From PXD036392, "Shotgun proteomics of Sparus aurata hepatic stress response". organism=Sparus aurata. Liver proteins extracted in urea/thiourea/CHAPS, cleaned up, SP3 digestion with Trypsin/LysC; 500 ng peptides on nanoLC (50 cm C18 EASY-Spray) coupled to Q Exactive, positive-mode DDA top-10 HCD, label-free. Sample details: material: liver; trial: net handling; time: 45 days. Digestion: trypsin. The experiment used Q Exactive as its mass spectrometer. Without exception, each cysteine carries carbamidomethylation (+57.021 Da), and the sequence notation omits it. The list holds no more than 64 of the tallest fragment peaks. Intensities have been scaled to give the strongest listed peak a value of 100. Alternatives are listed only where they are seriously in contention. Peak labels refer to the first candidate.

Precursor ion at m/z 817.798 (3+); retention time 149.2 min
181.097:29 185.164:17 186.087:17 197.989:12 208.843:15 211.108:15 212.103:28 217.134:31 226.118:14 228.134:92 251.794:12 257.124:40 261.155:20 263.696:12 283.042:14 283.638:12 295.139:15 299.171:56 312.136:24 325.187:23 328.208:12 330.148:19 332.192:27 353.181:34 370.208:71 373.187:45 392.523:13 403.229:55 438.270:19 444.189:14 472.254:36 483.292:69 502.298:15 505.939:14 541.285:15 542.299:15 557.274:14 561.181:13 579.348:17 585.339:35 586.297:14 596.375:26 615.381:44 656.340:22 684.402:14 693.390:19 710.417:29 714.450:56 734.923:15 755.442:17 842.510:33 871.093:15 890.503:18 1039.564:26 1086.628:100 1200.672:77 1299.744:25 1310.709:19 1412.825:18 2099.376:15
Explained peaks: 261.16: y(2), 332.19: y(3), 403.23: y(4), 502.30: y(5), 615.38: y(6), 714.45: y(7), 842.51: y(8), 1086.63: y(10), 1200.67: y(11), 1299.74: y(12), 1412.83: y(13), 228.13: b(2), 299.17: b(3), 370.21: b(4), 483.29: b(5), 596.38: b(6), 710.42: b(7), 1039.56: b(10), 211.11: b(2)-NH3, 353.18: b(4)-NH3, 579.35: b(6)-NH3, 693.39: b(7)-NH3, 890.50: b(9)-H2O, 186.09: int. NA, 212.10: int. NP, 257.12: int. NAA, 312.14: int. PTM-H2O, 325.19: int. INP, 330.15: int. PTM, 373.19: int. PFQ, 438.27: int. LINP, 444.19: int. NPTM, 472.25: int. PFQV, 542.30: int. PTMLV, 585.34: int. PFQVL, 656.34: int. PTMLVN, 684.40: int. PFQVLV
What it could be: {"INAALINPTMLVNPFQVLVAANK": "99%"}
PTMs: none; Monoisotopic mass: 2450.3719 Da; Explained intensity: 78%; Cleavages seen: 17 of 22; Observed mass: 2450.372 Da; Stretches of unproven order: I1-N2, P8-M10, P14-F15, N22-K23